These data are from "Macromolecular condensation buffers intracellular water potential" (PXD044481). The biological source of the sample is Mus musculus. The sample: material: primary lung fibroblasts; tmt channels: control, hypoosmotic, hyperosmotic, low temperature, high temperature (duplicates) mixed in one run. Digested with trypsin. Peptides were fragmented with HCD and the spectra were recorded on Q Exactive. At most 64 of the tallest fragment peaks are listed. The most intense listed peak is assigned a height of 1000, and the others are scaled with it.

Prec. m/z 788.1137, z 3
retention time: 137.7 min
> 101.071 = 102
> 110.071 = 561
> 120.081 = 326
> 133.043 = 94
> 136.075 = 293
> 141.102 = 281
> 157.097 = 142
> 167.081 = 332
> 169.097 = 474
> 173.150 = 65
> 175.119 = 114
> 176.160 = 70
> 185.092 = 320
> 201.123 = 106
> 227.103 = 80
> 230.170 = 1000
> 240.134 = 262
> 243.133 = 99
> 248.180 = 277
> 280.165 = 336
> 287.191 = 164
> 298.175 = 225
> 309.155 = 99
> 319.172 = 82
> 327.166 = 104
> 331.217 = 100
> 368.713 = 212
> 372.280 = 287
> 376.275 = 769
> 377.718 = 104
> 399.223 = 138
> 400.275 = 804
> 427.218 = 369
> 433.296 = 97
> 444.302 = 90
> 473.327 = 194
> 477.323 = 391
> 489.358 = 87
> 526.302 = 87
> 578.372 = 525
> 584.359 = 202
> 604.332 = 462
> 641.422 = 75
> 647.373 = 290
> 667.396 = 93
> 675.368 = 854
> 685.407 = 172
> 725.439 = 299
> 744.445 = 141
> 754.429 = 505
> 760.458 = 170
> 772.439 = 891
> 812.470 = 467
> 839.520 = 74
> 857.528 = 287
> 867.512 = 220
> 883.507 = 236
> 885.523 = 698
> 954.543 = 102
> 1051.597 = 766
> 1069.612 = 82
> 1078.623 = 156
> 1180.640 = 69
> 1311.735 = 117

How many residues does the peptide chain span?
19 residues in total.

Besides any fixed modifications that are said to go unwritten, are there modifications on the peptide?
Yes. To report: a TMT 6/10/11-plex tag on the N-terminus and a TMT 6/10/11-plex tag on K19.

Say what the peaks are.
imm(F) (120.081), int(PA-CO) (141.102), int(PS-CO) (157.097), int(PS-H2O) (167.081), int(PA) (169.097), int(PS) (185.092), int(SI) (201.123), int(EP) (227.103), whole tag (230.170), int(PAA) (240.134), int(LE) (243.133), int(IPS-H2O) (280.165), b1 (287.191), int(IPS) (298.175), int(PAAS) (327.166), a2 (372.280), y1 (376.275), int(IPST) (399.223), b2 (400.275), int(PSLE) (427.218), y2 (477.323), y8^2+ (526.302), y3 (578.372), b4 (584.359), b5-H2O (667.396), b5 (685.407), y4 (725.439), a6 (744.445), b6-H2O (754.429), b6 (772.439), y5 (812.470), a7 (857.528), b7-H2O (867.512), y6 (883.507), b7 (885.523), y7 (954.543), y8 (1051.597), b9 (1069.612), y9 (1180.640), b11 (1311.735)

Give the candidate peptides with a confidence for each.
1. (+229.16)-GIPSTSIPSLEPAASFTTK(+229.16)	99%

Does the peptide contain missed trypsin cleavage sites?
Missed cleavages: none.

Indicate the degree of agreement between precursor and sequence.
The computed m/z is 788.1139; the error is therefore -0.2 ppm.